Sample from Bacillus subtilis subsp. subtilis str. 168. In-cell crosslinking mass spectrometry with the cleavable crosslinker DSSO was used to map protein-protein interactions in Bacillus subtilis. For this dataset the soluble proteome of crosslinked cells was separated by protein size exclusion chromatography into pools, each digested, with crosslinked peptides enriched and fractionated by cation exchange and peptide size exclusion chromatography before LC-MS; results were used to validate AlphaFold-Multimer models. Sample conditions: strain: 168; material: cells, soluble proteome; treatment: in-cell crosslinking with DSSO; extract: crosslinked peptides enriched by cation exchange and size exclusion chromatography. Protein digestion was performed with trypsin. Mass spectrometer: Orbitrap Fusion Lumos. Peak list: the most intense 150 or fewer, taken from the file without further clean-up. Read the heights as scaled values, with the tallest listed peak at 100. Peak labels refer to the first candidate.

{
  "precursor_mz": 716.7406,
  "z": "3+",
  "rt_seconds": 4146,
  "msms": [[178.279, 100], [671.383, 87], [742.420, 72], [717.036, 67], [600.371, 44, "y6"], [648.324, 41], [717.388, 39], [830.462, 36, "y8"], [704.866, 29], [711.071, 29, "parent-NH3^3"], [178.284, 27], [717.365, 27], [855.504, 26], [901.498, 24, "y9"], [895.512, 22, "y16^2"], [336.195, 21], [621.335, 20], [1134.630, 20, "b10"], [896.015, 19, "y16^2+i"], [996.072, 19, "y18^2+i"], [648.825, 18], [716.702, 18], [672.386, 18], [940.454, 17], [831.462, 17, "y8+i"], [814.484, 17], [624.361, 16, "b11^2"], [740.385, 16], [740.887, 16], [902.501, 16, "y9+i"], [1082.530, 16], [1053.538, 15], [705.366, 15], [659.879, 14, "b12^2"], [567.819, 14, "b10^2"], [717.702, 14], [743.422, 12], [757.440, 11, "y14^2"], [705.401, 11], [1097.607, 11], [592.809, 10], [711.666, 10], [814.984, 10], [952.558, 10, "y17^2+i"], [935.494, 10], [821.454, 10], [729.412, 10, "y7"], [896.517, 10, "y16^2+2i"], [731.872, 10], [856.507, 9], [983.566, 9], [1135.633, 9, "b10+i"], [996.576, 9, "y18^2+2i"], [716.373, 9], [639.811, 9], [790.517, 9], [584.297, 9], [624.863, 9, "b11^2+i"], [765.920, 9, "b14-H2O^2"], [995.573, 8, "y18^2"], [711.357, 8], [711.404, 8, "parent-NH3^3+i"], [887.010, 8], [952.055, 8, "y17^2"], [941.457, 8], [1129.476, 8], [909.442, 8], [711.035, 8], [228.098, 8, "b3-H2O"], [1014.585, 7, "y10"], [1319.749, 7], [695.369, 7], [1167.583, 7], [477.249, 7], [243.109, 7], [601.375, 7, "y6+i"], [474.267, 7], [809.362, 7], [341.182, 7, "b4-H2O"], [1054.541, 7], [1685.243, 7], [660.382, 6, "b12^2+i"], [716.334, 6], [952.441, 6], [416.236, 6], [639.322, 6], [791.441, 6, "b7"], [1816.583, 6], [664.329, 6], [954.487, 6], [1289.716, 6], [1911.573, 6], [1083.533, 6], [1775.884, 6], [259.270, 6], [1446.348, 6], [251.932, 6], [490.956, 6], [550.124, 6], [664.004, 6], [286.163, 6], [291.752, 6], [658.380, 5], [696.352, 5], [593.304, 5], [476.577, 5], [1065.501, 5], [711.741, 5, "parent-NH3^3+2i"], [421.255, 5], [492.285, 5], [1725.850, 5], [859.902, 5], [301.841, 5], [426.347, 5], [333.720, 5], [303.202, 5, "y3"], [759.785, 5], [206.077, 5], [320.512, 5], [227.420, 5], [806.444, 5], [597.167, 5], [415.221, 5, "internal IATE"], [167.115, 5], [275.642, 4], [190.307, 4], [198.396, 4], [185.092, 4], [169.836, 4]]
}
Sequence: GTSLYIRPFVIATEPSLGVK
Confidence in the match: confident
Alternatives: none found
PTMs: none
Theoretical neutral mass: 2147.1990 Da
Error: +0.4 ppm
Matched intensity: 27%
Cleavages seen: 11 of 19
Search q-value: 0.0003
Neutral mass: 2147.200 Da
Order not fixed by the main ion series: G1-T2, Y5-I6, P8-V10, P15-L17, G18-K20
Probable second peptide in the scan: NHLLDM[Oxidation]SLLNQLAPNALTR/3 at m/z 717.39, with b5 593.30, y6 671.38, y7 742.42, y8 855.50, b8 940.45, y9 983.57, b9 1053.54, y10 1097.61, b10 1167.58